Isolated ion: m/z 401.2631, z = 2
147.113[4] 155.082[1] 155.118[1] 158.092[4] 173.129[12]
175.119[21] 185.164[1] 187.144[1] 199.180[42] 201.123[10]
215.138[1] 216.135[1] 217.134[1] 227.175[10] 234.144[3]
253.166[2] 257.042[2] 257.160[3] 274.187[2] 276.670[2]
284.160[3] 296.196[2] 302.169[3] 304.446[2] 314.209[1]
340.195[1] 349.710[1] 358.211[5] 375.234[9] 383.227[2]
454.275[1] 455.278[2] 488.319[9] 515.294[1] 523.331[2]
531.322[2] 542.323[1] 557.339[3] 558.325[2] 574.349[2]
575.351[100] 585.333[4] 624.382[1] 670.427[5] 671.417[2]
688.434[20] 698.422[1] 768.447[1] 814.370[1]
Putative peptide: LLSITVR
Probability: 0.99
Formula: C36H68N10O10; Calculated mass: 800.5120 Da; Precursor error: -0.4 ppm; Matched intensity: 85%; Bonds covered: 6 of 6; Neutral mass: 800.512 Da; Stretches of unproven order: none
Fragment assignments: 158.092 (y1-NH3); 173.129 (int LS-CO); 175.119 (y1); 187.144 (int IT-CO); 199.180 (a2); 201.123 (int LS); 215.138 (int IT); 227.175 (b2); 257.160 (y2-NH3); 274.187 (y2); 284.160 (int SIT-H2O); 296.196 (b3-H2O); 302.169 (int SIT); 314.209 (b3); 358.211 (y3-NH3); 375.234 (y3); 488.319 (y4); 557.339 (y5-H2O); 558.325 (y5-NH3); 575.351 (y5); 670.427 (y6-H2O); 688.434 (y6)

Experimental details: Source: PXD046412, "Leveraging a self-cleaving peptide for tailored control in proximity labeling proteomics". Biological source: Homo sapiens. The study tests a T2A self-cleaving peptide and a non-cleavable mutant as matched controls for TurboID proximity labeling, so that the protein of interest is present in both experimental and control setups. It is applied to find interactors of the glucocorticoid receptor and the SARS-CoV-2 nucleocapsid and NSP7 proteins in doxycycline-inducible human cells. The sample: material: cells; extract: streptavidin pull-down of biotinylated proteins. Cleaved with trypsin. The mass spectrometer used for acquisition was Q Exactive HF. Processing: isotope clusters collapsed and converted to charge 1; other peaks left as measured.